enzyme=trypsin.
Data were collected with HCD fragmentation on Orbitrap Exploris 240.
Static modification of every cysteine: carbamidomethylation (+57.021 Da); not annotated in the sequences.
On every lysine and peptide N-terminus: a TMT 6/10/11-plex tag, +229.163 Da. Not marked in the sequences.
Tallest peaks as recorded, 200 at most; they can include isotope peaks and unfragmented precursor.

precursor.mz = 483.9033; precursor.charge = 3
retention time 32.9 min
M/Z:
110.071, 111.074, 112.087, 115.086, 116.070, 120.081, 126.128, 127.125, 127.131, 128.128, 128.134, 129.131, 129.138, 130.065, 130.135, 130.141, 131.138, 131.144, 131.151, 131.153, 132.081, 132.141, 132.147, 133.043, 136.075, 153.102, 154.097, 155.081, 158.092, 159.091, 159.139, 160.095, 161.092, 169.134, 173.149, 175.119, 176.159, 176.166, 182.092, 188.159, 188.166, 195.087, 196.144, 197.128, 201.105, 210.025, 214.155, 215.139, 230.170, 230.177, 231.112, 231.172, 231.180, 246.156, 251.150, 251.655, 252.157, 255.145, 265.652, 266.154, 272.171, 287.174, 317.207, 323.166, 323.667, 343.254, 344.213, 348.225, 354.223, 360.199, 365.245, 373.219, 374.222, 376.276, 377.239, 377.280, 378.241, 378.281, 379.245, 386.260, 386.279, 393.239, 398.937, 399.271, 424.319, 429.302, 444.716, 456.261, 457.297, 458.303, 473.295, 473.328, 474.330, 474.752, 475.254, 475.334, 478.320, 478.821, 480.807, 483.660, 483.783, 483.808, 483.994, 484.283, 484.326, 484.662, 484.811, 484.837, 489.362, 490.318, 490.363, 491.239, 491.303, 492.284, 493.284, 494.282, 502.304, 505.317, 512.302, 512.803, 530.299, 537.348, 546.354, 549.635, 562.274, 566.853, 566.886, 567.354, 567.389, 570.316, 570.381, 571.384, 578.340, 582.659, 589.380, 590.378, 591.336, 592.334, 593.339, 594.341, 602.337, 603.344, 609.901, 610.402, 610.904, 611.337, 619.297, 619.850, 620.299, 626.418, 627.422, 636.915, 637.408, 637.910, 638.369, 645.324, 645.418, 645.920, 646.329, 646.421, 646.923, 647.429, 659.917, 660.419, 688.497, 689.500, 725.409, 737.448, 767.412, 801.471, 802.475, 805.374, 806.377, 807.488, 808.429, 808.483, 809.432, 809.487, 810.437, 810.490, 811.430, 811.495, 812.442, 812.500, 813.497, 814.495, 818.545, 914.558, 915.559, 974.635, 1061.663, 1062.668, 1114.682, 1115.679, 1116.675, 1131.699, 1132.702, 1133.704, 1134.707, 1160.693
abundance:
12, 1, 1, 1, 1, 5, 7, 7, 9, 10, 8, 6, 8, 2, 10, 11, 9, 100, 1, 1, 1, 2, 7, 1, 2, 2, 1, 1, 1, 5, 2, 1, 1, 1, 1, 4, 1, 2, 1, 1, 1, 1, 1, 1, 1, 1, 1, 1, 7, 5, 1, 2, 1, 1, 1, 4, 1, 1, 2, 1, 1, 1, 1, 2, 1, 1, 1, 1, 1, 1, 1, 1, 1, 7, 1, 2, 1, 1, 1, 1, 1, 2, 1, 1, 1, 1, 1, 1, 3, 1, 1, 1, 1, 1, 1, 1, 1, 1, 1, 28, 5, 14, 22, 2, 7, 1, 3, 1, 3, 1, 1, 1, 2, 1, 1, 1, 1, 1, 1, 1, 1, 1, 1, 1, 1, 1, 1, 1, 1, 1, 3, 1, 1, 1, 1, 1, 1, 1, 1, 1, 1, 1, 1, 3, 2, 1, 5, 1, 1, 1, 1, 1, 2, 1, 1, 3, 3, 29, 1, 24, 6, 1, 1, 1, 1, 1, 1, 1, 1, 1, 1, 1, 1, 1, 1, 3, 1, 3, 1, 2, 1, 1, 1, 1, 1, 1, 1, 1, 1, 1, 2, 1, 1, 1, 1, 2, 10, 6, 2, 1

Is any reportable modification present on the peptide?
No, there is none to report.

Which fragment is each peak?
y1 +R = 175.119 | y2 +A = 246.156 | y3 +N = 360.199 | y4 +M = 491.239 | y5 +A = 562.274 | y6 +G = 619.297 | y7 +W = 805.374 | b1 +Y = 393.239 | b2 +H = 530.299 | b2 2+ = 265.652 | b3 +D = 645.324 | b3 2+ = 323.166 | b5 2+ +WG = 444.716 | y1-NH3 = 158.092 | a1 = 365.245 | a2 = 502.304 | H immonium = 110.071 | R-NH3 immonium = 112.087 | Y immonium = 136.075 | W immonium = 159.091 | whole tag = 230.170 | reporter ion = 126.128 | reporter ion = 127.125 | reporter ion = 127.131 | reporter ion = 128.128 | reporter ion = 128.134 | reporter ion = 129.131 | reporter ion = 129.138 | reporter ion = 130.135 | reporter ion = 130.141 | reporter ion = 131.138 | reporter ion = 131.144 | reporter ion = 131.151 | H immonium 13C = 111.074 | W immonium 13C = 160.095 | whole tag 13C = 231.172 | b2 2+ 13C = 266.154 | b3 2+ 13C = 323.667 | y6 13C = 620.299 | b3 13C = 646.329 | y7 13C = 806.377

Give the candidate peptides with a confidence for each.
YHDWGAMNAR (confidence 0.99)

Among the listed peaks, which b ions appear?
b1, b2, b3 and b5.

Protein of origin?
Gamma-crystallin F (Crygf, Q9CXV3), residues 154 to 163; it is shared, with other genes numbering 2.

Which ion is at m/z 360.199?
That peak, m/z 360.199, is y3: the last 3 residues (NAR), charge 1+.

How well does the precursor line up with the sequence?
The calculated value is m/z 483.9013, and the resulting error is +4.0 ppm.